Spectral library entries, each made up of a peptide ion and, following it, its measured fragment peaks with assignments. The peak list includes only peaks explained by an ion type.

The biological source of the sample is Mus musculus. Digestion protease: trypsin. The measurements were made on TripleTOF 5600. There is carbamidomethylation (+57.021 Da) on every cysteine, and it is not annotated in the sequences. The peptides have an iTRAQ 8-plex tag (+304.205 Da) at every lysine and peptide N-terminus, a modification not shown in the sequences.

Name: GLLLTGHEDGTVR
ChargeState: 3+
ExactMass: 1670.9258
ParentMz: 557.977
peaks:
- [1084.547, 56, "y10"]
- [971.444, 228, "y9"]
- [870.414, 220, "y8"]
- [859.544, 104, "b6"]
- [841.534, 82, "b6-18"]
- [813.383, 97, "y7"]
- [802.529, 50, "b5"]
- [784.512, 56, "b5-18"]
- [676.323, 389, "y6"]
- [659.299, 52, "y6-17"]
- [658.314, 116, "y6-18"]
- [588.394, 655, "b3"]
- [560.399, 136, "a3"]
- [547.281, 268, "y5"]
- [475.314, 999, "b2"]
- [447.318, 430, "a2"]
- [432.256, 685, "y4"]
- [362.231, 793, "b1"]
- [305.211, 94, "intact tag"]
- [274.185, 61, "y2"]
- [195.087, 79, "internal-GH"]
- [175.120, 328, "y1"]
- [158.094, 70, "y1-17"]
- [112.085, 93, "Imm-R-17"]
- [110.072, 536, "Imm-H"]
Estimated confidence: high

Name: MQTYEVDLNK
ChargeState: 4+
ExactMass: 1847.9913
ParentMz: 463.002
peaks:
- [1171.555, 76, "b7"]
- [957.477, 160, "b5"]
- [939.449, 209, "b5-18"]
- [828.409, 144, "b4"]
- [810.410, 200, "b4-18"]
- [793.464, 94, "y4"]
- [665.355, 300, "b3"]
- [647.343, 324, "b3-18"]
- [637.367, 110, "a3"]
- [565.352, 265, "y2"]
- [564.311, 465, "b2"]
- [548.336, 195, "y2-17"]
- [536.314, 135, "a2"]
- [451.313, 795, "y1"]
- [436.250, 943, "b1"]
- [408.250, 209, "a1"]
- [305.211, 591, "intact tag"]
- [136.074, 999, "Imm-Y"]
- [104.054, 144, "Imm-M"]
- [101.071, 85, "Imm-Q"]
Estimated confidence: high

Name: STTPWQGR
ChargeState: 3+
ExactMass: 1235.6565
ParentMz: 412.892
peaks:
- [744.392, 62, "y6"]
- [643.326, 999, "y5"]
- [626.298, 76, "y5-17"]
- [594.338, 114, "b3"]
- [566.339, 58, "a3"]
- [546.277, 751, "y4"]
- [529.249, 54, "y4-17"]
- [493.285, 140, "b2"]
- [475.283, 562, "b2-18"]
- [392.246, 242, "b1"]
- [364.253, 76, "a1"]
- [360.204, 230, "y3"]
- [343.178, 140, "y3-17"]
- [342.187, 76, "y3-18"]
- [322.169, 101, "y5^2+"]
- [305.211, 102, "intact tag"]
- [232.143, 114, "y2"]
- [159.091, 409, "Imm-W"]
- [158.090, 435, "y1-17"]
Estimated confidence: high